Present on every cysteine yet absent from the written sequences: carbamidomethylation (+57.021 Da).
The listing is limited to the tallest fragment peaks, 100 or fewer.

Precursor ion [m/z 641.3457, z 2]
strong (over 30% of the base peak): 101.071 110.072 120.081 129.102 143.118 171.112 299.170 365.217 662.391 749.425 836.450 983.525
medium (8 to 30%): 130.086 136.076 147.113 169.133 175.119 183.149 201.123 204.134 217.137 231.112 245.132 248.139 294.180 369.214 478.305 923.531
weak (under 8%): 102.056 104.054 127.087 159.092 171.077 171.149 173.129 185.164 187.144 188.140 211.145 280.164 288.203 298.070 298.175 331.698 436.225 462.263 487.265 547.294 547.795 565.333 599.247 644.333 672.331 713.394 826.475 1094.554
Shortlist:
- GLQFSSPSIAFK (0.99)
Modified residues: none; Intensity explained: 69%; Bond coverage: 10 of 11; Species: Dreissena polymorpha; Precursor neutral mass: 1280.677 Da; Stretches of unproven order: G1-L2
Assignments: immonium Q (101.071), a2 (143.118), y6 (662.391), immonium F (120.081), b2 (171.112), y1-H2O (129.102), y9 (983.525), y8 (836.450), y3 (365.217), b3 (299.170), y7 (749.425), y1 (147.113), y1-NH3 (130.086), y2 (294.180), int(SI) (201.123), int(PSIA) (369.214), y4 (478.305), y10-NH3 (1094.554), int(PSI-H2O) (280.164), int(SI-CO) (173.129), y10-H2O^2 13C (547.795), y6^2 (331.698), y10-H2O^2 (547.294), y5 (565.333), int(PSI) (298.175)

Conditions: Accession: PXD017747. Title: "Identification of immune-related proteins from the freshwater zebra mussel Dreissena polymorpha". The biological material was derived from Dreissena polymorpha. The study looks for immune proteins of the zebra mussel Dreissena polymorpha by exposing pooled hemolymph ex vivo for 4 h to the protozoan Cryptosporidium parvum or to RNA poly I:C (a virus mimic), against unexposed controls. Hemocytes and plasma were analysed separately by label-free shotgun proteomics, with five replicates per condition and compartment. Cleavage enzyme: trypsin. Measurements were performed with Q Exactive HF as the instrument.